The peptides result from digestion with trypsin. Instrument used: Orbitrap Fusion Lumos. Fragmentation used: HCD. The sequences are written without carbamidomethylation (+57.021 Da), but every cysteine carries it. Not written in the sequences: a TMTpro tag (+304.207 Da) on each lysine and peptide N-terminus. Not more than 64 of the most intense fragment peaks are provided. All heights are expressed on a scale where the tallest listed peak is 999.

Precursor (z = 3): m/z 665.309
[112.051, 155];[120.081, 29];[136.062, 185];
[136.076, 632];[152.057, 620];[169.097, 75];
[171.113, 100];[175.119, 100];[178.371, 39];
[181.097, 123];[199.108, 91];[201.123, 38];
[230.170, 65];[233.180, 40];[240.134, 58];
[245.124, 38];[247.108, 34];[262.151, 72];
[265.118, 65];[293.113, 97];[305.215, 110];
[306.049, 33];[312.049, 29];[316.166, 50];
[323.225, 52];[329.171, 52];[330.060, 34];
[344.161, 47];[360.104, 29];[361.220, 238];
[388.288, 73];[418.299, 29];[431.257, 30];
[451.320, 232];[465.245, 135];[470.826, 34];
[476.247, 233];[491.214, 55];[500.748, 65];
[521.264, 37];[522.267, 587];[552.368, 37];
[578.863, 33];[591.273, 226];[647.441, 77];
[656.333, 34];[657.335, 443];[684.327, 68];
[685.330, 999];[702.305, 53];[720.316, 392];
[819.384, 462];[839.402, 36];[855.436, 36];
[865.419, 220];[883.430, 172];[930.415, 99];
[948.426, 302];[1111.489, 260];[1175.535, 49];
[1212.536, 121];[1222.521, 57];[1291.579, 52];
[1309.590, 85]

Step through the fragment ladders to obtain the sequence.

Precursor at m/z 665.309 and 3+, hence neutral mass 1992.905 Da.

Starting from water plus a proton (19.018), the y series reads from the C-terminus:
y1 175.119: +156.101 = R
y2 262.151: +87.032 = S
y3 361.220: +99.069 = V
y4 476.247: +115.027 = D
y5 591.273: +115.026 = D
y6 720.316: +129.043 = E
y7 819.384: +99.068 = V
y8 948.426: +129.042 = E
y9 1111.489: +163.063 = Y
y10 1212.536: +101.047 = T
y11 1309.590: +97.054 = P
Delta (MH+ - last y): 684.32 = an unresolved gap

b-ion series, N-terminus onward, starting at 1.007 (a proton):
b1 465.245: +464.238 = C(+57.02) with the terminal +304.21
b2 522.267: +57.022 = G
b3 685.330: +163.063 = Y
b5 883.430: +198.100 = possibly P + T (order not shown)
b7 1175.535: +292.105 = possibly E + Y (order not shown)

The matching sequence is CGYPTYEVEDDVSR, which has a calculated mass of 1992.906 Da.

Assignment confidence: 99%
Ion assignments: 136.076 imm Y, 171.113 internal PT-CO, 175.119 y1, 181.097 internal PT-H2O, 199.108 internal PT, 245.124 y2-NH3, 247.108 internal TY-H2O, 262.151 y2, 265.118 internal TY, 293.113 internal YE, 305.215 cleaved tag, 360.104 internal EDD, 361.220 y3, 465.245 b1, 476.247 y4, 491.214 internal PTYE, 522.267 b2, 591.273 y5, 657.335 a3, 685.330 b3, 702.305 y6-H2O, 720.316 y6, 819.384 y7, 855.436 a5, 865.419 b5-H2O, 883.430 b5, 930.415 y8-H2O, 948.426 y8, 1111.489 y9, 1175.535 b7, 1212.536 y10, 1291.579 y11-H2O, 1309.590 y11